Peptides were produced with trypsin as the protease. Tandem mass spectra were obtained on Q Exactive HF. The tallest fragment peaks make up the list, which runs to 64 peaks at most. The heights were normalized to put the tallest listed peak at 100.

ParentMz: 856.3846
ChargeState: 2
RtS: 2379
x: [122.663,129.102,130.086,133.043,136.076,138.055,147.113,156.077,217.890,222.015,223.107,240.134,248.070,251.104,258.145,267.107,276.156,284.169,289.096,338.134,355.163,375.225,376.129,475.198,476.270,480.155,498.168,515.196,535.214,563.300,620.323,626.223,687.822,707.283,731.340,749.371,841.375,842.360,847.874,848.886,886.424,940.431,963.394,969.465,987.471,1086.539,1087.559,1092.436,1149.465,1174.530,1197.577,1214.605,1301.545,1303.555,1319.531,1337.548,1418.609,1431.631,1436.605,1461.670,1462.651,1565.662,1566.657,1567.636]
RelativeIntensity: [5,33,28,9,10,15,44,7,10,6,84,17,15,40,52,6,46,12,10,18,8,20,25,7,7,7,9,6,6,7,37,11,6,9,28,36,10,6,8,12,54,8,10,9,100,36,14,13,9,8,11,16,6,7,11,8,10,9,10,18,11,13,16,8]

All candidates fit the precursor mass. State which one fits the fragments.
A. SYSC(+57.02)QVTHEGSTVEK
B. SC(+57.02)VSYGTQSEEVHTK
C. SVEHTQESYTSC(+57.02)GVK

Result: A, SYSC(+57.02)QVTHEGSTVEK. Series b and y, matched ions: 24 for A, 3 for B and 2 for C.

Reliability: 99%
Ion assignments: {"129.102": "y1-H2O", "130.086": "y1-NH3", "133.043": "Imm-C(cam)", "136.076": "Imm-Y", "147.113": "y1", "223.107": "a2", "248.070": "internal SC(+57.02)", "251.104": "b2", "258.145": "y2-H2O", "267.107": "internal HE", "276.156": "y2", "289.096": "internal C(+57.02)Q", "338.134": "b3", "375.225": "y3", "376.129": "internal SC(+57.02)Q", "475.198": "internal SC(+57.02)QV", "476.270": "y4", "480.155": "b4-H2O", "498.168": "b4", "563.300": "y5", "620.323": "y6", "626.223": "b5", "687.822": "y12²⁺", "707.283": "b6-H2O", "731.340": "y13²⁺", "749.371": "y7", "847.874": "p-NH3²⁺", "886.424": "y8", "963.394": "b8", "969.465": "y9-H2O", "987.471": "y9", "1086.539": "y10", "1092.436": "b9", "1149.465": "b10", "1197.577": "y11-NH3", "1214.605": "y11", "1319.531": "b12-H2O", "1337.548": "b12", "1418.609": "b13-H2O", "1436.605": "b13", "1461.670": "y13", "1565.662": "b14", "1566.657": "b14 iso1"}